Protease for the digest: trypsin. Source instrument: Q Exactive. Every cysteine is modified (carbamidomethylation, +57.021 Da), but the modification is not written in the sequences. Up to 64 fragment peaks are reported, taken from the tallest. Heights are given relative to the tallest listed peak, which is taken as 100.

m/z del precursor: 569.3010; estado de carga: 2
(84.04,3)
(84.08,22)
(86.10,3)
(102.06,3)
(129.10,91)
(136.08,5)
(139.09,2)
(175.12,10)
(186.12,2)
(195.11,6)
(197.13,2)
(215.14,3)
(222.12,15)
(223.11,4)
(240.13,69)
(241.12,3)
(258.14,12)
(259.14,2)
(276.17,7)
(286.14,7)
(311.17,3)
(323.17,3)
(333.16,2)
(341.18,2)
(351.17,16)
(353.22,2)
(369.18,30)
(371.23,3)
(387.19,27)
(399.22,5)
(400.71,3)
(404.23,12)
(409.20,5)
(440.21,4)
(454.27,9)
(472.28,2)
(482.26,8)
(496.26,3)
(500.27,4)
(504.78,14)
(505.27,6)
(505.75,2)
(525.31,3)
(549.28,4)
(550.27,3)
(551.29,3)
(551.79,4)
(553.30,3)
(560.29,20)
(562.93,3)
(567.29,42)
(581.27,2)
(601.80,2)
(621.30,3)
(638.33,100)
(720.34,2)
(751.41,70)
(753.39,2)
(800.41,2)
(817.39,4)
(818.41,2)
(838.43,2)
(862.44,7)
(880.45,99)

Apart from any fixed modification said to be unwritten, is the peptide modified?
No, none to report.

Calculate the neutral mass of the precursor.
From (m/z − 1.00728) × 2 we get 1136.587 Da.

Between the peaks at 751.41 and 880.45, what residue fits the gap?
Peak-to-peak difference 129.04; matches glutamate (E), residue mass 129.04.

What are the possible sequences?
EKEIAYQTR
Reliability: very high, 99%

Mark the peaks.
mz,ion
175.12,y1
276.17,y2
404.23,y3
567.29,y4
638.33,y5
751.41,y6
880.45,y7
504.78,y8++
258.14,b2
387.19,b3
500.27,b4
259.14,y2-NH3
549.28,y4-H2O
550.27,y4-NH3
621.30,y5-NH3
496.26,y8-NH3++
240.13,b2-H2O
241.12,b2-NH3
369.18,b3-H2O
482.26,b4-H2O
553.30,b5-H2O
102.06,a1
472.28,a4
560.29,p-H2O++
353.22,internal KEI-H2O
371.23,internal KEI
84.04,imm E-H2O
84.08,imm K-NH3
86.10,imm L/I
136.08,imm Y

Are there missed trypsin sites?
1, on the C-terminal side of K2.

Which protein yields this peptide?
BcDNA.LD23634 (BcDNA.LD23634, Q9V3Y5), residues 451 to 459.